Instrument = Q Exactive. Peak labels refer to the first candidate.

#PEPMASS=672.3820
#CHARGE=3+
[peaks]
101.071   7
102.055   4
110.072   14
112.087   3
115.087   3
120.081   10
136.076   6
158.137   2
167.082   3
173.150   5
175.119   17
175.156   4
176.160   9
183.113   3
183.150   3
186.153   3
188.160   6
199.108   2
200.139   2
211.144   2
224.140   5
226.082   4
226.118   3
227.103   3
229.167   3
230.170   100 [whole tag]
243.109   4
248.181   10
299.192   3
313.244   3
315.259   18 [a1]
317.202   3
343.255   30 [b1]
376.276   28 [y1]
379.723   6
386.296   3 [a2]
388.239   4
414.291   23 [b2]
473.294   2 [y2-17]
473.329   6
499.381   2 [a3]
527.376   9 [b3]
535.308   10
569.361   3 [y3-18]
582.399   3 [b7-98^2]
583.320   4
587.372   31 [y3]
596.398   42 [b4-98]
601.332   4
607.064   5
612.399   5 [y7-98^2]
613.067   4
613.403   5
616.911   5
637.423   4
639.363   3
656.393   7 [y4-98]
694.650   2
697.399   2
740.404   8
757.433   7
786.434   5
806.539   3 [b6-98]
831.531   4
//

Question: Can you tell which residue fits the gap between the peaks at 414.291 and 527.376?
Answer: The separation is 113.085, consistent with leucine or isoleucine (L/I) at residue mass 113.084.

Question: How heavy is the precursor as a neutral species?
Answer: That works out to 2014.124 Da: (m/z − 1.00728) × 3.

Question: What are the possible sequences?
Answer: {"[TMT6plex]-IAIS[Phospho]PLK[TMT6plex]S[Phospho]PNK[TMT6plex]": "almost certain"}

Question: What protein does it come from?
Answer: Protein lin-54 homolog (LIN54, Q6MZP7), residues 307 to 317.

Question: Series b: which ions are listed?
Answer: b1, b2 and b3.

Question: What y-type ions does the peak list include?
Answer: y1 and y3.

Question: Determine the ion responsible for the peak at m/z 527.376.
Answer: m/z 527.376 corresponds to b3, i.e. the first 3 residues (IAI), charge 1+.